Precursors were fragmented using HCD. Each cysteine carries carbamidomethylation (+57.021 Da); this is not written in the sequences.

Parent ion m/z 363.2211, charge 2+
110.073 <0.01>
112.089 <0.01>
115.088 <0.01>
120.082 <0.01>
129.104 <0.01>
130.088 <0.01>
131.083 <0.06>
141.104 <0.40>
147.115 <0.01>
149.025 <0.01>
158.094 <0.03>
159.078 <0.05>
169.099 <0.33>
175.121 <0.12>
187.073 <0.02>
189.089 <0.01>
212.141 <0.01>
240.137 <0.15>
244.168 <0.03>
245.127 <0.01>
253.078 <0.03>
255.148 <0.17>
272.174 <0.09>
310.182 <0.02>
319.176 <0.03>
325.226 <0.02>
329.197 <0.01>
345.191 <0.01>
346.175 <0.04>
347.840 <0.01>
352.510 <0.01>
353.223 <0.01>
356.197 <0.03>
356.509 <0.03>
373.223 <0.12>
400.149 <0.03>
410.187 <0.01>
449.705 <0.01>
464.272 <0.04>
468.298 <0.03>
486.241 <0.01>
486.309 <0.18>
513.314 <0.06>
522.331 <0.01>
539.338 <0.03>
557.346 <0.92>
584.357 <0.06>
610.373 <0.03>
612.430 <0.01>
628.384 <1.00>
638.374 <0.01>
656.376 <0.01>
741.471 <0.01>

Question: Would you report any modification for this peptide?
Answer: No modifications to list.

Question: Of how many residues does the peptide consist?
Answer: The peptide has 7 residues.

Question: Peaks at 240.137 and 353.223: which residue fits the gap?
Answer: Difference 113.086, in line with leucine or isoleucine (L/I) (residue mass 113.084).

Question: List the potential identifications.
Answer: PAALTPR
Est. probability: 99%

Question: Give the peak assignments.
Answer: 628.384 is y6, 557.346 is y5, 141.104 is a2, 169.099 is b2, 486.309 is y4, 255.148 is y2-NH3, 240.137 is b3, 175.121 is y1, 373.223 is y3, 272.174 is y2, 468.298 is y4-H2O, 158.094 is y1-NH3, 610.373 is y6-H2O, 356.197 is y3-NH3, 539.338 is y5-H2O, 325.226 is a4, 353.223 is b4, 212.141 is a3, 112.089 is imm R-NH3